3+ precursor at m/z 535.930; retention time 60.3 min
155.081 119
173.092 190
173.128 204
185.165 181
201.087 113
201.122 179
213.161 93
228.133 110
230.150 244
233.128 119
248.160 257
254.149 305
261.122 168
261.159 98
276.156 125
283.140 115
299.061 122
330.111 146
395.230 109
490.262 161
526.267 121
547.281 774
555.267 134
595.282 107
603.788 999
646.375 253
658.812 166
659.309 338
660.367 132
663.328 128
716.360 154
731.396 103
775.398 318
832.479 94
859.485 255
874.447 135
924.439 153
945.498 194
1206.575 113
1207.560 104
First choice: ATVQPGQNFHMFTK (confidence 0.99)
Chemical formula: C72H108N20O20S | Monoisotopic mass: 1604.7769 Da | Intensity explained: 52% | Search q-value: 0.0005 | Cleavage: one end was not made by the enzyme
Assigned peaks: 155.081 [b2-H2O] | 173.092 [b2] | 173.128 [int(TV-CO)] | 201.122 [int(TV)] | 228.133 [int(VQ)] | 230.150 [y2-H2O] | 248.160 [y2] | 254.149 [b3-H2O] | 283.140 [int(QPG)] | 395.230 [y3] | 526.267 [y4] | 555.267 [y9++] | 595.282 [y10-NH3++] | 603.788 [y10++] | 658.812 [y11-H2O++] | 659.309 [y11-NH3++] | 663.328 [y5] | 924.439 [y7] | 1206.575 [y10]

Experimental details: The sample analysed here came from Cricetulus griseus. Experimental condition: strain: CHO-K1 (monoclonal antibody producing); material: cells; medium: SFM-II; treatment: temperature shift to 31 °C. Digested with trypsin. Instrument: Orbitrap Eclipse, HCD.